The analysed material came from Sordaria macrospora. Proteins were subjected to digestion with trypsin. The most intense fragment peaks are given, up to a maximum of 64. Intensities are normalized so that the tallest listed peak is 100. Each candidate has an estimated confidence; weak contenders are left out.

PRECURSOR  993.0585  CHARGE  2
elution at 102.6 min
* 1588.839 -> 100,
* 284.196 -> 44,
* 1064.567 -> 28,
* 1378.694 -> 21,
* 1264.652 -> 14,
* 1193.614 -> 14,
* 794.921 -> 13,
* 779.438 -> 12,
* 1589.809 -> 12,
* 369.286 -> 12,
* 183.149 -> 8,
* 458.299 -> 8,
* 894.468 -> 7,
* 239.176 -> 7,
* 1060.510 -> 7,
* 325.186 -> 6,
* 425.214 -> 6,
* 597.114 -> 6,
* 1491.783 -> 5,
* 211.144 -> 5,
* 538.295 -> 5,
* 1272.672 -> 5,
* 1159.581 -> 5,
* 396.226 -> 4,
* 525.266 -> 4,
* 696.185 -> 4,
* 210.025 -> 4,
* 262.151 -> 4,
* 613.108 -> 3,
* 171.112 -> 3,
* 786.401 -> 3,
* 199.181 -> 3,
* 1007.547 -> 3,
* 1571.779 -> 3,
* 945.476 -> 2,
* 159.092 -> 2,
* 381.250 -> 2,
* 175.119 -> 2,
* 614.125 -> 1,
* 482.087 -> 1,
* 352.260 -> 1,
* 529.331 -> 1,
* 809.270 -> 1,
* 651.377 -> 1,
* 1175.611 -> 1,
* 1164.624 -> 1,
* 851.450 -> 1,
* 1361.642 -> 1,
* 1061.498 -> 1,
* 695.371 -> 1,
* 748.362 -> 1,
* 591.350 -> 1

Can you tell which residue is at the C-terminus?
Arginine, R.

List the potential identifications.
1. LGLIPLNAEGIDQLLYSR, 0.99

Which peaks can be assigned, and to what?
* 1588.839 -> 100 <y(14)>,
* 284.196 -> 44 <b(3)>,
* 1064.567 -> 28 <y(9)>,
* 1378.694 -> 21 <y(12)>,
* 1264.652 -> 14 <y(11)>,
* 1193.614 -> 14 <y(10)>,
* 794.921 -> 13 <y(14)^2+>,
* 779.438 -> 12 <y(6)>,
* 1589.809 -> 12 <?>,
* 369.286 -> 12 <?>,
* 183.149 -> 8 <internal IP-CO>,
* 458.299 -> 8 <?>,
* 894.468 -> 7 <y(7)>,
* 239.176 -> 7 <?>,
* 1060.510 -> 7 <?>,
* 325.186 -> 6 <internal PLN>,
* 425.214 -> 6 <y(3)>,
* 597.114 -> 6 <?>,
* 1491.783 -> 5 <y(13)>,
* 211.144 -> 5 <internal IP>,
* 538.295 -> 5 <y(4)>,
* 1272.672 -> 5 <?>,
* 1159.581 -> 5 <?>,
* 396.226 -> 4 <internal PLNA>,
* 525.266 -> 4 <internal PLNAE>,
* 696.185 -> 4 <?>,
* 210.025 -> 4 <?>,
* 262.151 -> 4 <y(2)>,
* 613.108 -> 3 <?>,
* 171.112 -> 3 <b(2)>,
* 786.401 -> 3 <y(14)-NH3^2+>,
* 199.181 -> 3 <?>,
* 1007.547 -> 3 <y(8)>,
* 1571.779 -> 3 <y(14)-NH3>,
* 945.476 -> 2 <?>,
* 159.092 -> 2 <?>,
* 381.250 -> 2 <internal GLIP>,
* 175.119 -> 2 <y(1)>,
* 614.125 -> 1 <?>,
* 482.087 -> 1 <?>,
* 352.260 -> 1 <?>,
* 529.331 -> 1 <?>,
* 809.270 -> 1 <?>,
* 651.377 -> 1 <y(5)>,
* 1175.611 -> 1 <y(10)-H2O>,
* 1164.624 -> 1 <?>,
* 851.450 -> 1 <y(15)^2+>,
* 1361.642 -> 1 <?>,
* 1061.498 -> 1 <?>,
* 695.371 -> 1 <?>,
* 748.362 -> 1 <?>,
* 591.350 -> 1 <?>